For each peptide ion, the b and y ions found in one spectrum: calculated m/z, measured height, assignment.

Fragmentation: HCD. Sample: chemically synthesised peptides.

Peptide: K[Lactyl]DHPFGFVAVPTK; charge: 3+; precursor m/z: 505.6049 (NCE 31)
147.113 19 y1
173.110 1 y3++
222.644 1 y4++
248.160 12 y2
275.635 1 b4++
307.697 3 y6++
316.150 3 b2
345.213 100 y3
349.169 2 b5++
377.680 8 b6++
381.231 1 y7++
409.742 1 y8++
444.282 17 y4
451.214 6 b7++
453.209 22 b3
500.748 2 b8++
515.319 41 y5
531.803 2 y10++
536.267 1 b9++
550.262 2 b4
600.332 1 y11++
614.387 16 y6
657.846 1 y12++
697.330 4 b5
754.352 23 b6
761.456 2 y7
818.477 6 y8
901.420 42 b7
965.545 1 y9
1000.489 6 b8
1062.598 1 y10
1071.526 7 b9
1170.594 1 b10

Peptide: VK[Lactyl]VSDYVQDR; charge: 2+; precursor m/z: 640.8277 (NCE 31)
175.119 36 y1
290.146 4 y2
300.192 81 b2
399.260 15 b3
418.204 6 y3
486.292 1 b4
517.273 9 y4
591.293 10 y9++
601.319 1 b5
680.336 24 y5
764.383 1 b6
795.363 8 y6
882.395 69 y7
981.464 100 y8
1181.580 4 y9

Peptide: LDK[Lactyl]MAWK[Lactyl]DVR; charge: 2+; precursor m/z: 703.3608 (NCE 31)
175.119 98 y1
229.118 27 b2
274.187 84 y2
388.208 4 y5++
389.214 33 y3
409.199 3 b6++
429.234 100 b3
589.330 23 y4
775.410 68 y5
817.391 5 b6
846.447 99 y6
977.487 64 y7
1177.603 3 y8
1231.603 1 b9
1292.630 14 y9

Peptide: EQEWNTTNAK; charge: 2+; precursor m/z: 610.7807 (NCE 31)
147.113 100 y1
218.150 24 y2
258.108 85 b2
332.193 48 y3
387.151 5 b3
433.241 52 y4
482.230 35 y8++
534.288 63 y5
546.259 35 y9++
573.230 4 b4
648.331 98 y6
834.410 83 y7
889.369 3 b7
963.453 88 y8
1003.412 1 b8

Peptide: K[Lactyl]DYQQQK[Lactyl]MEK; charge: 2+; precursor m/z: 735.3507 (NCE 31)
147.113 10 y1
276.155 16 y2
316.150 17 b2
407.196 10 y3
432.218 2 y6++
479.214 10 b3
496.247 3 y7++
577.779 1 y8++
607.272 4 b4
607.312 7 y4
662.298 2 b9++
735.371 100 y5
863.429 9 y6
991.488 2 y7
1154.551 4 y8
1194.546 1 b8
1269.578 3 y9
1323.589 1 b9

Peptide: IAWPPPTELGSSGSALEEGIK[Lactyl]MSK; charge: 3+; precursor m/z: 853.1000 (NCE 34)
147.113 46 y1
185.128 30 b2
234.145 66 y2
365.185 80 y3
371.208 32 b3
468.261 22 b4
565.301 100 y4
735.407 89 y6
864.450 74 y7
993.492 83 y8
1045.520 36 y20++
1106.576 62 y9
1177.613 23 y10

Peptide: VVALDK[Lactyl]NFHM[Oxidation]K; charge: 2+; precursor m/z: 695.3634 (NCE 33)
147.113 9 y1
199.144 100 b2
270.181 62 b3
294.148 30 y2
383.265 3 b4
431.207 27 y3
446.721 9 y6++
498.292 3 b5
504.234 15 y7++
560.776 20 y8++
578.276 15 y4
596.295 29 y9++
645.829 10 y10++
692.318 15 y5
892.435 22 y6
1007.461 56 y7
1096.579 4 b9
1120.546 30 y8
1191.583 67 y9
1290.651 3 y10

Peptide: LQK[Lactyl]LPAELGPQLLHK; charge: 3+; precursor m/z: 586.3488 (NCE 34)
147.113 33 y1
242.150 35 b2
284.172 46 y2
326.705 7 b5++
362.224 6 b6++
368.229 38 y6++
396.740 26 y7++
397.256 20 y3
442.266 100 b3
453.282 11 y8++
510.340 19 y4
555.350 59 b4
601.848 28 y11++
638.398 14 y5
723.440 12 b6
735.451 57 y6
792.473 79 y7
852.483 35 b7
905.557 27 y8
1034.599 14 y9
1105.636 12 y10
1202.689 33 y11

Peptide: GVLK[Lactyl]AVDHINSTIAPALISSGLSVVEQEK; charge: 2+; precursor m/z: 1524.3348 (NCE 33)
404.214 35 y3
533.257 48 y4
541.334 31 b5
632.325 50 y5
731.393 29 y6
892.489 100 b8
1005.573 84 b9
1075.563 42 y10
1162.595 92 y11
1420.779 79 b13
1491.817 79 b14
1556.853 81 y15
1627.890 31 y16

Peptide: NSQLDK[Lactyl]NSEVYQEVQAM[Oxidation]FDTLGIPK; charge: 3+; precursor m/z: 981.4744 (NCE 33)
147.113 20 y1
202.082 6 b2
244.166 100 y2
330.141 26 b3
357.250 9 y3
372.219 5 y7++
414.271 20 y4
443.225 13 b4
480.225 5 b8++
527.355 4 y5
558.252 7 b5
628.403 13 y6
743.430 10 y7
758.368 14 b6
872.411 7 b7
890.498 11 y8
927.969 4 y16++
959.443 4 b8
1037.534 13 y9
1088.485 8 b9
1108.571 16 y10
1187.554 12 b10
1236.629 10 y11
1335.698 7 y12